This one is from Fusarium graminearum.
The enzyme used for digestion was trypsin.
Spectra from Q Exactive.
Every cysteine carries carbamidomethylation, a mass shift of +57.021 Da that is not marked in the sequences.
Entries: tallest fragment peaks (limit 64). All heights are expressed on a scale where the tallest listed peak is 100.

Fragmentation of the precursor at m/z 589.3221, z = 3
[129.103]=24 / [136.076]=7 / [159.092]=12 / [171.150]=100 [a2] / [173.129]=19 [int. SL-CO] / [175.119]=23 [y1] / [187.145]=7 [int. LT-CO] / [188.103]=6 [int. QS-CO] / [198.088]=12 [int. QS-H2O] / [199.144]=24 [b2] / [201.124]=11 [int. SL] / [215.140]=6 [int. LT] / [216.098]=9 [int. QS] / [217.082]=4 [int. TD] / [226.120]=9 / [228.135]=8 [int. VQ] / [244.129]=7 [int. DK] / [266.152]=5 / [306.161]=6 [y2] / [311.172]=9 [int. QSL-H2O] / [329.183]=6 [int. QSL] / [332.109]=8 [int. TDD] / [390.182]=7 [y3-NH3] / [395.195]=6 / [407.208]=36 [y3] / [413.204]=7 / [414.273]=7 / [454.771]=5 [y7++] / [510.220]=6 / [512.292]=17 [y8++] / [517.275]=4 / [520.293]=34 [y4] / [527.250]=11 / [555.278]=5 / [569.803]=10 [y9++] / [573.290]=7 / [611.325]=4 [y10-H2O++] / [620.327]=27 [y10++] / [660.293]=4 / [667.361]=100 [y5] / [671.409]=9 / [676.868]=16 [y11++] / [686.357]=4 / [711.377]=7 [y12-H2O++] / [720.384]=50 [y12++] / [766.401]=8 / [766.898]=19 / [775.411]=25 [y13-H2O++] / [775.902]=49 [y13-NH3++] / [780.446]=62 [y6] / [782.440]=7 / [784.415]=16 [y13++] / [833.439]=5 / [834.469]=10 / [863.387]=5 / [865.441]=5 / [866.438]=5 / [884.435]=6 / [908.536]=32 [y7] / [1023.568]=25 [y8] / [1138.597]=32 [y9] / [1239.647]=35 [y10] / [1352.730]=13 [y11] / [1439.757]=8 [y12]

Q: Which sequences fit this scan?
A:
- VVQSLTDDKLFITMR, probability 0.99

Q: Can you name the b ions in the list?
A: b2.

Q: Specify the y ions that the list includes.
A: y1, y2, y3, y4, y5, y6, y7, y8, y9, y10, y11, y12 and y13.

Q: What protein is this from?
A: DNA-directed RNA polymerase III subunit RPC6 (FUG_LOCUS258138, A0A4E9DIG0, Gibberella zeae), residues 146 to 160.